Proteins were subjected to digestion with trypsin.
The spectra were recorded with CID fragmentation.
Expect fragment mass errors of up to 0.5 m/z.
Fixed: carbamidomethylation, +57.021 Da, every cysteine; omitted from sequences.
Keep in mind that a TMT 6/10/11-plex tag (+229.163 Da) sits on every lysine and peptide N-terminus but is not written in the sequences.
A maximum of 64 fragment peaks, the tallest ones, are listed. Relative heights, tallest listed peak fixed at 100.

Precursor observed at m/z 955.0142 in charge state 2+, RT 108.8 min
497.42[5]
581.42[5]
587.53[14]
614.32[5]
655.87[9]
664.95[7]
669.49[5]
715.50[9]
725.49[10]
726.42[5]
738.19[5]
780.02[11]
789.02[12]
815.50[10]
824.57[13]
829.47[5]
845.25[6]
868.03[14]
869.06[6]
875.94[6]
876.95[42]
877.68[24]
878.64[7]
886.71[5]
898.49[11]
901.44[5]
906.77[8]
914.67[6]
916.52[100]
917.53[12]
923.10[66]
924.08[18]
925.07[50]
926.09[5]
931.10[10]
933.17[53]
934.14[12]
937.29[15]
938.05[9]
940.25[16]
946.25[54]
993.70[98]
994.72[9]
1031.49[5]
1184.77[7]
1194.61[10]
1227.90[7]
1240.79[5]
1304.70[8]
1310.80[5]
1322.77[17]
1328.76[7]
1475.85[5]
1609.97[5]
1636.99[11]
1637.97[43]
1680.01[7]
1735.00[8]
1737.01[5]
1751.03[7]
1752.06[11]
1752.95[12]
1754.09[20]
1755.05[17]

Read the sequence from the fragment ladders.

The neutral mass is 1908.014 Da for the 2+ precursor at m/z 955.0142.

From a start of water plus a proton (19.018), the y ions read from the C-terminal end:
y? 581.42: +562.40 = an unresolved gap
y? 829.47: +248.05 = a gap that fits F + T, or M(+15.99) + T (order open)
y? 916.52: +87.05 = S
y? 1031.49: +114.97 = D
y? 1194.61: +163.12 = Y
y? 1322.77: +128.16 = Q
MH+ minus the last y ion: 586.25 = K(+229.16) with the terminal +229.16

Series: b; read from: N-terminus; start: a proton (1.007):
b1 587.53: +586.52 = K(+229.16) with the terminal +229.16
b2 715.50: +127.97 = Q
b4 993.70: +278.20 = a gap that fits D + Y, or F + M, or M + M(+15.99) (order open)
b6 1227.90: +234.20 = a gap that fits A + Y, or F + S, or H + P, or M(+15.99) + S (order open)
b7 1328.76: +100.86 = T
b8 1475.85: +147.09 = F
b? 1735.00: +259.15 = a gap that fits C(+57.02) + V, or M + Q (order open)
From the last b ion up to MH+ less water: 156.01 = R

b 1227.90 plus y 829.47 differs from the neutral mass plus two protons by 147.34 = F

So far the sequence reads KQYDSFTF[259.15 Da]R, with masses in place of the unread parts.

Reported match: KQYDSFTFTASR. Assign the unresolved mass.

TAS accounts for the 259.15 gap (calc. 259.117).
Calculated mass 1908.015 Da; observed 1908.014 Da.

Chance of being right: 99%
Peak annotations:
- 581.42: y5
- 587.53: b1
- 715.50: b2
- 789.02: b9^2
- 824.57: b10^2
- 829.47: y7
- 868.03: b11^2
- 898.49: y8-18
- 916.52: y8
- 917.53: y8 iso1
- 946.25: precursor-18^2
- 993.70: b4
- 994.72: b4 iso1
- 1031.49: y9
- 1194.61: y10
- 1227.90: b6
- 1304.70: y11-18
- 1310.80: b7-18
- 1322.77: y11
- 1328.76: b7
- 1475.85: b8
- 1735.00: b11